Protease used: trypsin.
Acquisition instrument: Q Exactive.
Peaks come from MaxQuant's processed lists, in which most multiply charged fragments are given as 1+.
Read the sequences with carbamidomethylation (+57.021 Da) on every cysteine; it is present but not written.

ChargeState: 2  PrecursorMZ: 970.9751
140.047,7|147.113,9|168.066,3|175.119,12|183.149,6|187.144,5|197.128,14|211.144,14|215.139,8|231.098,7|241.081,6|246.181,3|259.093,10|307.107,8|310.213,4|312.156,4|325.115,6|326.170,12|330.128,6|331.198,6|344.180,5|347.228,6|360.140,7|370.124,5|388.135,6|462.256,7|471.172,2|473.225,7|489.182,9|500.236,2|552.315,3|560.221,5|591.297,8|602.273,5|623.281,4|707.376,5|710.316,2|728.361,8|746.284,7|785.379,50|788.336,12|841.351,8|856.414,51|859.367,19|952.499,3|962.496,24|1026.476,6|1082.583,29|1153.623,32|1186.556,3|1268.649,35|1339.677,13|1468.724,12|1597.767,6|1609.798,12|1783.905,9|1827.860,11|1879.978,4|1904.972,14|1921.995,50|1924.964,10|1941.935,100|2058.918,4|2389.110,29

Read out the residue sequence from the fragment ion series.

For the precursor at m/z 970.9751 in charge state 2+, the neutral mass is 1939.936 Da.

From a start of water plus a proton (19.018), the y ions read from the C-terminal end:
y1 147.113: +128.095 = K
y2 246.181: +99.068 = V
y3 347.228: +101.047 = T
y4 462.256: +115.028 = D
y5 591.297: +129.041 = E
y6 728.361: +137.064 = H
y7 785.379: +57.018 = G
y8 856.414: +71.035 = A
y10 1082.583: +226.169 = perhaps L/I + L/I
y11 1153.623: +71.040 = A
y12 1268.649: +115.026 = D
y13 1339.677: +71.028 = A
y14 1468.724: +129.047 = E
y15 1597.767: +129.043 = E
y17 1827.860: +230.093 = possibly E + T, or M + V (order not shown)
Beyond the last y ion, up to the whole peptide (MH+): 113.08 = L/I

b series, reading in from the N-terminus, initial value a proton (1.007):
b2 215.139: +214.132 = possibly L/I + T (order not shown)
b3 344.180: +129.041 = E
b4 473.225: +129.045 = E
b(n) 788.336: +315.111 = possibly E + W (order not shown)
b(n) 859.367: +71.031 = A

From b 215.139, y 1827.860 and the neutral mass: 101.05 = T

What the steps support is LTEEEADA<226.169>AGHEDTVK; they leave the rest open. Leu and Ile weigh the same, so both are written L.

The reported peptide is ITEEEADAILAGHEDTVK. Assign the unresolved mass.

The gap of 226.169 is IL, calculated 226.168.
Calculated mass 1939.937 Da; observed 1939.936 Da.

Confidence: 99%
Peak annotations:
ion	m/z
y1	147.11
a2	187.14
b2-H2O	197.13
b2	215.14
int TE	231.10
int EE-H2O	241.08
y2	246.18
int EE	259.09
b3-H2O	326.17
int EEA	330.13
b3	344.18
y3	347.23
int TEE	360.14
int EEE-H2O	370.12
int EEE	388.14
y4	462.26
b4	473.23
int TEEE	489.18
y5	591.30
y6	728.36
y7	785.38
b7	788.34
b8-H2O	841.35
y8	856.41
b8	859.37
y10	1082.58
y11	1153.62
y12	1268.65
y13	1339.68
y14	1468.72
y15	1597.77
y17	1827.86